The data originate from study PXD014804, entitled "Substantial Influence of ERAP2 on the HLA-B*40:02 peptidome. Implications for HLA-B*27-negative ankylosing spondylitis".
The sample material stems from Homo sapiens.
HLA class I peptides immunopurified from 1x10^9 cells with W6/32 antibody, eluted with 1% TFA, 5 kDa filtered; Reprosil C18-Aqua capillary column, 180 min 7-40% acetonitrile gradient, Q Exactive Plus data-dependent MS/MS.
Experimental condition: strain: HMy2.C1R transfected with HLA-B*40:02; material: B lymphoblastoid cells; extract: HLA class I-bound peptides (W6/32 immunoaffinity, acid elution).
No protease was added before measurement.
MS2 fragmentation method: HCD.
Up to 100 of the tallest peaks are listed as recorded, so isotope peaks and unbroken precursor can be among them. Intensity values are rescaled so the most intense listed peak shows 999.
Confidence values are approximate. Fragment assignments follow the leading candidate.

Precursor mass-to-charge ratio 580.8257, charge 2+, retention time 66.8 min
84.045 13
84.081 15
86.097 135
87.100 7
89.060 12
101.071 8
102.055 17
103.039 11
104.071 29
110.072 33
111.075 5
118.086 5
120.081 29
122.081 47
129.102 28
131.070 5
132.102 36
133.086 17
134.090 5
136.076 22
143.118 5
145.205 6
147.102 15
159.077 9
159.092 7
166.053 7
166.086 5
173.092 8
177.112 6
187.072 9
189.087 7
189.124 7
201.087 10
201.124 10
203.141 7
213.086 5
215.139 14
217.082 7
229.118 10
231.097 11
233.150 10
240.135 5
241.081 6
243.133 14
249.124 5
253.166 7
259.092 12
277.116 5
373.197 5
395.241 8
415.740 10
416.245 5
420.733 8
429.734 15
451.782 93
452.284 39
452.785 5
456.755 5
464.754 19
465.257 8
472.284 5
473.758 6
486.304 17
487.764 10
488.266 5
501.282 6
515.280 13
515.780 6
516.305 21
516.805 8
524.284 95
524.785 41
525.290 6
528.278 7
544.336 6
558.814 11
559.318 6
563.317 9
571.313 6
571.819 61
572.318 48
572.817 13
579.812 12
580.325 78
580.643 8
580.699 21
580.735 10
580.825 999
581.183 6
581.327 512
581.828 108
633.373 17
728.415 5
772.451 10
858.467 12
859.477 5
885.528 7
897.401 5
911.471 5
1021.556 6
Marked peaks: [(84.045, "imm E-H2O"), (86.097, "imm L/I"), (87.100, "imm L/I isotope"), (102.055, "a1"), (120.081, "imm F"), (132.102, "y1"), (215.139, "y2-H2O"), (231.097, "a2"), (233.150, "y2"), (241.081, "b2-H2O"), (243.133, "EI internal"), (259.092, "b2"), (395.241, "y6++"), (451.782, "y7++"), (452.284, "y7++ isotope"), (452.785, "y7++ 2nd isotope"), (464.754, "b7++"), (465.257, "b7++ isotope"), (486.304, "y4"), (515.280, "b8++"), (515.780, "b8++ isotope"), (516.305, "y8++"), (516.805, "y8++ isotope"), (528.278, "b4"), (571.819, "precursor-H2O++"), (572.318, "precursor-H2O++ isotope"), (572.817, "precursor-H2O++ 2nd isotope"), (580.825, "precursor++"), (581.327, "precursor++ isotope"), (581.828, "precursor++ 2nd isotope"), (633.373, "y5"), (772.451, "y6-NH3"), (885.528, "y7-NH3"), (911.471, "b7-NH3")]
Candidate: EEIRFPRTL (confidence 99%)
Calculated mass: 1159.6350 Da
Precursor mass error: +1.6 ppm
Share of listed intensity explained: 74%
Bond coverage: 7 of 8
Order taken from the database: P6-R7